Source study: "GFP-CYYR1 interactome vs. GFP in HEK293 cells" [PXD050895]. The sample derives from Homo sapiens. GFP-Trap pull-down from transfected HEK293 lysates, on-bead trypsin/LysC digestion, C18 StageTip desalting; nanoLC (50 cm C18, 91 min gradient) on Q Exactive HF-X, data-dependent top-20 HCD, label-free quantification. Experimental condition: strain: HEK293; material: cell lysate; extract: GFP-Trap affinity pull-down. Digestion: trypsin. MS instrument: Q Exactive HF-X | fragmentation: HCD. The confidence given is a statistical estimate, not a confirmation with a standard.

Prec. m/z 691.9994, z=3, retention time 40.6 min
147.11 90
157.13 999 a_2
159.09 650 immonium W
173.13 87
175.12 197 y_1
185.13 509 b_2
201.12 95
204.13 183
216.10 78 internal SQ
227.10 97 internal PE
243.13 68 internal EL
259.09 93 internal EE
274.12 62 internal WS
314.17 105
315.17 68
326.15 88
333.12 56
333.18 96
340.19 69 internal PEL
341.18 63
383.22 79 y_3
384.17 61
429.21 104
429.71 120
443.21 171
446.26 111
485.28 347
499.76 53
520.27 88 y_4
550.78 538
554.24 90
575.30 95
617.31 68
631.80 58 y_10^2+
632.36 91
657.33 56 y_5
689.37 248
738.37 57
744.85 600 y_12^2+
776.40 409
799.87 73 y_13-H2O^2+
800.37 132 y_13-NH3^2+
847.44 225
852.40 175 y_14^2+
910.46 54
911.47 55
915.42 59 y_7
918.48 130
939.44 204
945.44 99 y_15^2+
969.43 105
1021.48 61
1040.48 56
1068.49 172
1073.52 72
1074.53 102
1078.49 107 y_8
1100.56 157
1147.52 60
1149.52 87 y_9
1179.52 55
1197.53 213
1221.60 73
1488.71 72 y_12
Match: AIWSQPELAYEEHHAHR 99%
Chemical formula: C93H132N28O27
Calculated monoisotopic mass: 2072.9817 Da
Cleavages seen: 11 of 16
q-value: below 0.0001
Source protein: Xaa-Arg dipeptidase (PM20D2, Q8IYS1)
Position in protein: 44-60
Protein's organism: Homo sapiens
Measured neutral mass: 2072.976 Da
Order not fixed by the main ion series: A1-I2, S4-Q5, P6-E7, A15-H16
Another precursor seems to contribute: ALEESNYELEGK (2+, m/z 691.33): y_1 147.11, y_2 204.13, b_3 314.17, y_3 333.18, b_4 443.21, y_4 446.26, y_5 575.30, y_6 738.37, y_8 939.44, y_9 1068.49, y_10 1197.53